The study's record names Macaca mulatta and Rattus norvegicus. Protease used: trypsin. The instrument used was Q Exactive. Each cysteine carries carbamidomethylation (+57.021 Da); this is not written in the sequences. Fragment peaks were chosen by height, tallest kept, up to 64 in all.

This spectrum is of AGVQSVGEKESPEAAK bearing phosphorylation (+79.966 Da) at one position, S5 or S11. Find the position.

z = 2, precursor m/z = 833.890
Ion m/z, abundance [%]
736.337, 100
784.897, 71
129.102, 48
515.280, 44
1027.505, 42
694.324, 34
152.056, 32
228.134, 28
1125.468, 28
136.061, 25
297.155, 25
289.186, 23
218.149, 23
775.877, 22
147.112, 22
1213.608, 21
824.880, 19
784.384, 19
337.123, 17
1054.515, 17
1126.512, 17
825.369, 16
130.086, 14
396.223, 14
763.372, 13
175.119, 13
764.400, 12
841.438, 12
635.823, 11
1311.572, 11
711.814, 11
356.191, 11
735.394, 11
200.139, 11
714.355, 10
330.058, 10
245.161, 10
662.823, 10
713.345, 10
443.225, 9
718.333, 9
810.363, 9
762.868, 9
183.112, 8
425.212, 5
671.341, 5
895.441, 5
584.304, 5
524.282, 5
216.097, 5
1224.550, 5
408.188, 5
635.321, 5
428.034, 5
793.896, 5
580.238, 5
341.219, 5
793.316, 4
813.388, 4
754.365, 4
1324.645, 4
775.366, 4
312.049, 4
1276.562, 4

The signal assigned to b5 at 443.225, y10 at 1125.468 and y11 at 1224.550 is compatible with S11 and not with S5. The modified site is S11, giving AGVQSVGEKES(+79.97)PEAAK.

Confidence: very strong
Fragment matches: y1-H2O at 129.102 | y1-NH3 at 130.086 | y1 at 147.112 | a3 at 200.139 | internal-QS at 216.097 | y2 at 218.149 | b3 at 228.134 | y3 at 289.186 | b4 at 356.191 | b5-H2O at 425.212 | b5 at 443.225 | y5 at 515.280 | b6-H2O at 524.282 | y6-H3PO4 at 584.304 | y13-H3PO4++ at 671.341 | y13-NH3++ at 711.814 | y7-H3PO4 at 713.345 | parent-H3PO4++ at 784.897 | y7-H2O at 793.316 | parent-H2O++ at 824.880 | parent-NH3++ at 825.369 | y8-H3PO4 at 841.438 | y10-H3PO4 at 1027.505 | b11-H3PO4 at 1054.515 | y10 at 1125.468 | y12-H3PO4 at 1213.608 | y11 at 1224.550 | y12 at 1311.572